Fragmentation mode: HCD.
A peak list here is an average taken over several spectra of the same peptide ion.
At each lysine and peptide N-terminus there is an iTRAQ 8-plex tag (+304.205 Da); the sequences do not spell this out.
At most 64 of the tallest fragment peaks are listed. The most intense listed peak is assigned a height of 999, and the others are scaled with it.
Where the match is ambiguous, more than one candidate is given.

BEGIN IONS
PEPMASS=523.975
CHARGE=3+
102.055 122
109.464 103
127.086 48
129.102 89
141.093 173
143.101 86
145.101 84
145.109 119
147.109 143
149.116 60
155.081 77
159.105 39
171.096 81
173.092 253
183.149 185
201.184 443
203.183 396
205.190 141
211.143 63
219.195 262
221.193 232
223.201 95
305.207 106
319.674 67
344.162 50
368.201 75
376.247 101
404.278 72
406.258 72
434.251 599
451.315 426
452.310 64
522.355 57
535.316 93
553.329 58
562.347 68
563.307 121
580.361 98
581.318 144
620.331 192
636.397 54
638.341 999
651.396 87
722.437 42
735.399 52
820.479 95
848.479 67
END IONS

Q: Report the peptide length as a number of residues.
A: It has 9 residues.

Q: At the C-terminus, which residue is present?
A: K, lysine.

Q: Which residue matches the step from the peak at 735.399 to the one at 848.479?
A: With a residue mass of 113.084, leucine or isoleucine (L/I) matches the gap of 113.080.

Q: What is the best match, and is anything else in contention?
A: EFGPLAAEK
Reliability: very high, 99%

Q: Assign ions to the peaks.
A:
imm(E) 102.055
int GP-CO 127.086
int GP 155.081
int PL-CO 183.149
int PL 211.143
cleaved tag 305.207
a1 406.258
b1 434.251
y1 451.315
y1 iso1 452.310
a2 553.329
y2-H2O 562.347
b2-H2O 563.307
y2 580.361
b2 581.318
b3-H2O 620.331
b3 638.341
y3 651.396
y4 722.437
b4 735.399
a5 820.479
b5 848.479

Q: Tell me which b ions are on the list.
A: b1, b2, b3, b4 and b5.

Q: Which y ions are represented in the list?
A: y1, y2, y3 and y4.